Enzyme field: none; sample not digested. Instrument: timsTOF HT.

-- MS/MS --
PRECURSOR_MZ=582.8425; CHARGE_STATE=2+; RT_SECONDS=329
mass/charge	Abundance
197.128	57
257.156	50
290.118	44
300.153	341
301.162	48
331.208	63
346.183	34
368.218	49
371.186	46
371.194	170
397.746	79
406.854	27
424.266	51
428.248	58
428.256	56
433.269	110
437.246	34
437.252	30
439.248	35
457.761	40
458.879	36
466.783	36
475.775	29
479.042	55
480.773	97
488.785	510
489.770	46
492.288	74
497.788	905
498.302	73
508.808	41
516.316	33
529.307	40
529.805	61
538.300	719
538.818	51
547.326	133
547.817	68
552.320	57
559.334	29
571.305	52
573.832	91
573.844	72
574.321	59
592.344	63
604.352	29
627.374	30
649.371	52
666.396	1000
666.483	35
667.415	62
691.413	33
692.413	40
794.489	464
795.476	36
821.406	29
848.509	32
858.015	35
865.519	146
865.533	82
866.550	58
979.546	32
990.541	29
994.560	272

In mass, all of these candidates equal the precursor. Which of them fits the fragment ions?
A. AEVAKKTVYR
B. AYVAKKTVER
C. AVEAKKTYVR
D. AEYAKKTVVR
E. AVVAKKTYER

C fits best. Tally of matched b and y ions: 11 for A, 2 for B, 13 for C, 1 for D and 3 for E.

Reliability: very high
Labelled peaks: y2-NH3+ = 257.16, b3+ = 300.15, b4+ = 371.19, y6++ = 397.75, y7-H2O++ = 424.27, VEAK internal = 428.25, y7++ = 433.27, b8-H2O++ = 437.25, y3+ = 437.25, y8-H2O++ = 488.79, y8++ = 497.79, y4+ = 538.30, y9-NH3++ = 538.82, y9++ = 547.33, precursor-H2O++ = 573.83, precursor-NH3++ = 574.32, b6+ = 627.37, y5-NH3+ = 649.37, y5+ = 666.40, y6+ = 794.49, y7-NH3+ = 848.51, y7+ = 865.52, y8+ = 994.56